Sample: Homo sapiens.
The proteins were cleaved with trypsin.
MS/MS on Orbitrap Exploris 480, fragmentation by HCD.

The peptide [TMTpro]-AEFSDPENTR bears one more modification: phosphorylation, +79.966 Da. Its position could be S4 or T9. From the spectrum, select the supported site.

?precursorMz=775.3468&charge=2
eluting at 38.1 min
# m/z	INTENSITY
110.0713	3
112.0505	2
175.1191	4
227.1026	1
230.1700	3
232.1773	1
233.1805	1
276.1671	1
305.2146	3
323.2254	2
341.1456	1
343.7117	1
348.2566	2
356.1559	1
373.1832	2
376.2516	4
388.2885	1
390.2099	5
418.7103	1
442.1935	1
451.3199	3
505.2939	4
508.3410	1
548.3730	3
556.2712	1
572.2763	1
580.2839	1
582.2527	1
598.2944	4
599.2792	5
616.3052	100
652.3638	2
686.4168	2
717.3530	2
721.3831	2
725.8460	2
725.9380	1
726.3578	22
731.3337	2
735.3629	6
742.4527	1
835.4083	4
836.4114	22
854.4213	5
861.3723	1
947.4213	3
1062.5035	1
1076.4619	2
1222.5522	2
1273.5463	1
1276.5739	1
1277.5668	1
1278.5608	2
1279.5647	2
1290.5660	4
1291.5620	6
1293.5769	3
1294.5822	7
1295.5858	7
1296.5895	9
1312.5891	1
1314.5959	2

The peptide is [TMTpro]-AEFS[Phospho]DPENTR, with the modification on S4. The modification must be on S4, not on T9, to fit y3 at 390.2099, y5 at 616.3052 and y6 at 731.3337.

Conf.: confident, 99%
Matched peaks: y5 616.3052, prec-H3PO4++ 726.3578, b5-H3PO4 836.4114, y5-NH3 599.2792, y3 390.2099, y5-H2O 598.2944, b1 376.2516, b2 505.2939, y1 175.1191, whole tag 305.2146, y8-H3PO4 947.4213, y3-NH3 373.1832, b4-H3PO4 721.3831, a1 348.2566, y6 731.3337, b3 652.3638, y9-H3PO4 1076.4619, PEN internal 341.1456, b7-H3PO4 1062.5035, y2 276.1671, PENT internal 442.1935, PE internal 227.1026